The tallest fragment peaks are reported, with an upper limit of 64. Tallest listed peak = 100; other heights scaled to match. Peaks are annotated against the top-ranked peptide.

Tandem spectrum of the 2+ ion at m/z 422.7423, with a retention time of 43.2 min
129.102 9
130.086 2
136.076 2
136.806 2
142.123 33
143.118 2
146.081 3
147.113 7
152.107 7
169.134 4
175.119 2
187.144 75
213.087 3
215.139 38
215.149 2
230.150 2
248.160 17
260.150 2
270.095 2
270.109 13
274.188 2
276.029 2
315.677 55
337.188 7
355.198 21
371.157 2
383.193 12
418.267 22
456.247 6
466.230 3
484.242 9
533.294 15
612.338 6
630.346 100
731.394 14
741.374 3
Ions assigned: 147.113 (y1+ +K), 248.160 (y2+ +T), 418.267 (y4+ +GI), 533.294 (y5+ +D), 630.346 (y6+ +P), 315.677 (y6++), 731.394 (y7+ +T), 215.139 (b2+ +IT), 484.242 (b5+ +PDG), 129.102 (y1-H2O+), 130.086 (y1-NH3+), 230.150 (y2-H2O+), 612.338 (y6-H2O+), 466.230 (b5-H2O+), 187.144 (a2+), 456.247 (a5+), 213.087 (internal-PD), 270.109 (internal-PDG), 371.157 (internal-TPDG), 383.193 (internal-PDGI)
Best hit: ITPDGITK
Confidence: confident, 99%
Modified residues: none
Precursor error: -0.2 ppm
Share of listed intensity explained: 81%
Bond coverage: 7 of 7
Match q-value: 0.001
Protein's organism: Homo sapiens
Residues whose order the peaks leave open: none

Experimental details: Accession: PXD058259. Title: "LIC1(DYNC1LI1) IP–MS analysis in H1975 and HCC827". Origin (species): Homo sapiens. Sample conditions: strain: NCI-H1975; material: cell lysate immunoprecipitate; extract: anti-V5 immunoprecipitation, in-gel digest. Cleaved with trypsin. Fragmentation technique: HCD.